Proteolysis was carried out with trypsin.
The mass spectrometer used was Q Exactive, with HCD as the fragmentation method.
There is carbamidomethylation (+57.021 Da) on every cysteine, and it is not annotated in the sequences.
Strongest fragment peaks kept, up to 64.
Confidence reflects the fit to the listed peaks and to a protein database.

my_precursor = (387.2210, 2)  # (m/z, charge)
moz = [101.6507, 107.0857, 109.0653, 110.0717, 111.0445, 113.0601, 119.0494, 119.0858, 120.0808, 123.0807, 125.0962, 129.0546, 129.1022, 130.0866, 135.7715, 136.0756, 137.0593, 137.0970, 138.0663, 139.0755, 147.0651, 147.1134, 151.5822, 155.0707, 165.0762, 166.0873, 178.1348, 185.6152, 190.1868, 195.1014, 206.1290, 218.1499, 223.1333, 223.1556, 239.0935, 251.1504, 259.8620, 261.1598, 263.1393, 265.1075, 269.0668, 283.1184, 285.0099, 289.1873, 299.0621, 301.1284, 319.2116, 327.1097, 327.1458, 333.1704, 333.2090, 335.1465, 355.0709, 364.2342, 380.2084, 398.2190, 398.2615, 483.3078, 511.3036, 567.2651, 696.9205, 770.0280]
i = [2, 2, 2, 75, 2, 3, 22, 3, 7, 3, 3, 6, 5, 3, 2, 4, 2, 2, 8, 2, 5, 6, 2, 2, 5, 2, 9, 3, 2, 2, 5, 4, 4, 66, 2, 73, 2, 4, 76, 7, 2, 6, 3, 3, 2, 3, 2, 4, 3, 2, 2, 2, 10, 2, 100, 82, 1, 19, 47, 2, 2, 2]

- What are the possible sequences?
  HIFSAAK
Match confidence: 85%

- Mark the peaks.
  380.2084 -> b3-H2O, 398.2190 -> b3, 110.0717 -> immonium H, 251.1504 -> b2, 223.1556 -> a2, 120.0808 -> immonium F, 147.1134 -> y1, 129.1022 -> y1-H2O, 261.1598 -> internal IF, 218.1499 -> y2, 289.1873 -> y3, 130.0866 -> y1-NH3

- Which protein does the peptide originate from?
  U3 small nucleolar RNA-interacting protein 2 (LOC106583525, A0A1S3P6R5), residues 160 to 166.